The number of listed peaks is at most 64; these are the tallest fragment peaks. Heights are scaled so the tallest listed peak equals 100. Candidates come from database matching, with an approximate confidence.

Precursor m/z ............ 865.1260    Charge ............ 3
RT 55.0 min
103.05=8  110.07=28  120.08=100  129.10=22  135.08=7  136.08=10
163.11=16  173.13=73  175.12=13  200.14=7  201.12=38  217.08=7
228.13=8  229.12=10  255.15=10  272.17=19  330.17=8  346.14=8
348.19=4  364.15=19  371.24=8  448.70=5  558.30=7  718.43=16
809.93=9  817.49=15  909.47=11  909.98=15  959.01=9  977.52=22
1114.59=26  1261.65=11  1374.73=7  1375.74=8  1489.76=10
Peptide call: SLFTDLVAEKDLFHC[Carbamidomethyl]VSFIVPR [secure, 99%]
Calculated monoisotopic mass: 2592.3410 Da
Precursor error: +5.8 ppm
Source protein: Alpha-2-macroglobulin (A2M, F6RI47)
Position in protein: 72-93
Organism: Equus caballus
Measured neutral mass: 2592.356 Da
Stretches of unproven order: S1-L2, T4-L6, A8-K10, S17-I19
Peak annotations: imm. H 110.07 | imm. F 120.08 | a2 173.13 | y1 175.12 | b2 201.12 | internal TD 217.08 | internal DL 229.12 | y2-NH3 255.15 | y2 272.17 | internal TDL 330.17 | internal FTD-H2O 346.14 | b3 348.19 | internal FTD 364.15 | y3 371.24 | y6 718.43 | y7 817.49 | y15++ 909.47 | y15++ iso1 909.98 | y16++ 959.01 | y8 977.52 | y9 1114.59 | y10 1261.65 | y11 1374.73 | y11 iso1 1375.74 | y12 1489.76

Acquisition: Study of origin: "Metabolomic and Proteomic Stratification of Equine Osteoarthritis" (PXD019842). Sample: Equus caballus. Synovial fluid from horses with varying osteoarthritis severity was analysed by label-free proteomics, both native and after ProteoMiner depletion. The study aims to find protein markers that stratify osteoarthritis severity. The sample: material: synovial fluid; extract: native (no depletion). enzyme=trypsin. These spectra were measured on Q Exactive.